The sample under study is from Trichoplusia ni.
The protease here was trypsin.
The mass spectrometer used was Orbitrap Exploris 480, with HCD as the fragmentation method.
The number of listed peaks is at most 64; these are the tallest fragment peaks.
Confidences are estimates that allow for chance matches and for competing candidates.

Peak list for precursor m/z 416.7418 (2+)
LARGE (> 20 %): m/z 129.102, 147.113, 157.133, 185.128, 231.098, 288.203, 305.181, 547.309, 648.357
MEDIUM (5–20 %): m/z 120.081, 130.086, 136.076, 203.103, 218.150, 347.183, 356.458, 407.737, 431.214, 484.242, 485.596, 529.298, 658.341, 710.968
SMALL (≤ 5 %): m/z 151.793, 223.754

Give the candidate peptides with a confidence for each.
ALTEISAK
Assignment confidence: 0.98
Alternative assignments: none found

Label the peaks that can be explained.
y1-H2O (129.102), y1-NH3 (130.086), y1 (147.113), a2 (157.133), b2 (185.128), internal TE-CO (203.103), y2 (218.150), internal TE (231.098), y3 (305.181), precursor-H2O^2+ (407.737), internal TEIS (431.214), y5-H2O (529.298), y5 (547.309), y6 (648.357)

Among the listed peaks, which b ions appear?
b2.

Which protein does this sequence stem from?
Integrator complex subunit 7 (LOC113499914, A0A7E5W6S5), residues 759 to 766.

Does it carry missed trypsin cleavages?
None present.